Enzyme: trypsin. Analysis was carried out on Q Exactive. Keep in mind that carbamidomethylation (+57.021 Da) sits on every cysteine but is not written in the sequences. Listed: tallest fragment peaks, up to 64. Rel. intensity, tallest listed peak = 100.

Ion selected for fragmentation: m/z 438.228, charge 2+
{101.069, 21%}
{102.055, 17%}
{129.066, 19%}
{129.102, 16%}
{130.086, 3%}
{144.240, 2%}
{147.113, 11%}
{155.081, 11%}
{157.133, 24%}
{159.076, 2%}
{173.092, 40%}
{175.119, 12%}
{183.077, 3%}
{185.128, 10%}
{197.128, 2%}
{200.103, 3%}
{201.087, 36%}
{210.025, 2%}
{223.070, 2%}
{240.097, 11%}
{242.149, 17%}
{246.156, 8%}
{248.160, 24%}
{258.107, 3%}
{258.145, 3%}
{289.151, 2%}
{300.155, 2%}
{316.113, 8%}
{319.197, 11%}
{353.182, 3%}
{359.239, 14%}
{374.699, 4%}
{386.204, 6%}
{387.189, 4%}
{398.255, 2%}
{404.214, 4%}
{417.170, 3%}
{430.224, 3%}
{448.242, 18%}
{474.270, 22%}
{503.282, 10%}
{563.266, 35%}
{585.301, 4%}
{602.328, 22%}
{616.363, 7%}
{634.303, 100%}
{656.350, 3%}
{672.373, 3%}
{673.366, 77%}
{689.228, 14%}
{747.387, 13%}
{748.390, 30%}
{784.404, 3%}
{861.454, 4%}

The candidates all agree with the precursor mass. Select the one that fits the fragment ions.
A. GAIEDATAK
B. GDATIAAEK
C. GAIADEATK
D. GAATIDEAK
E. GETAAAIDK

C, peptide GAIADEATK. Counting the matched b and y ions gives 6 for A, 1 for B, 9 for C, 4 for D and 1 for E.

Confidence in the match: high
Matched peaks: 634.303 = y6, 563.266 = y5, 248.160 = y2, 101.069 = a2, 129.066 = b2, 448.242 = y4, 242.149 = b3, 102.055 = E immonium, 129.102 = y1-H2O, 747.387 = y7, 319.197 = y3, 147.113 = y1, 316.113 = internal ADE, 130.086 = y1-NH3, 300.155 = internal IAD